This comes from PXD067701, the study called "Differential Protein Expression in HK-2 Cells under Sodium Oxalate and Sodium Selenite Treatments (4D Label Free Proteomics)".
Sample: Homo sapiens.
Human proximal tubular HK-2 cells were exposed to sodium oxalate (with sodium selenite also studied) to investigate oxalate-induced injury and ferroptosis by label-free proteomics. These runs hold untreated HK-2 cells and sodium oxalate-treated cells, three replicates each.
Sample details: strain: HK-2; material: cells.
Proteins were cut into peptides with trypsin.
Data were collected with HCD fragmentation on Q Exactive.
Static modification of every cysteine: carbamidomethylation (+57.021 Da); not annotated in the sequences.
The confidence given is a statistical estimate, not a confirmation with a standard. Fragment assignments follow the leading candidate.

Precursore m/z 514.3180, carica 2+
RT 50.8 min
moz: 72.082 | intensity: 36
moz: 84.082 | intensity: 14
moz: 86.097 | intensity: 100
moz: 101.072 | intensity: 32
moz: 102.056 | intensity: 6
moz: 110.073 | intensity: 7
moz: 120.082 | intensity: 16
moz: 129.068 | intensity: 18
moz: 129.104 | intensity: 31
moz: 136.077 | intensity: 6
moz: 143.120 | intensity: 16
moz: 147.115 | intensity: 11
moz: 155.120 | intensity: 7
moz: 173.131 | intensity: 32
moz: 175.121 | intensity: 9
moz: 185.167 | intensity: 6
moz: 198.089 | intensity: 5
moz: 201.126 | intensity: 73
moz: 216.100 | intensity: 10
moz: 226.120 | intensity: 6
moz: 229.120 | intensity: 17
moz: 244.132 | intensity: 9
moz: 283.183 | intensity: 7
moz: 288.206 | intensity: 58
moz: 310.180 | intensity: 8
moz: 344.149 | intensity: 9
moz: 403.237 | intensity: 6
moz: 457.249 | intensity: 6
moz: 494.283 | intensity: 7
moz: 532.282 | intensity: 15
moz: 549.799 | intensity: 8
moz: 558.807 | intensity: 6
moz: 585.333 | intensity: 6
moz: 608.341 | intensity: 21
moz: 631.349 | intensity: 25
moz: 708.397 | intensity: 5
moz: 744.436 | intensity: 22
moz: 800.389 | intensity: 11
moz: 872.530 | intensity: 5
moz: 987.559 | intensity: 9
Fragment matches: none made
Putative peptide: no peptide assigned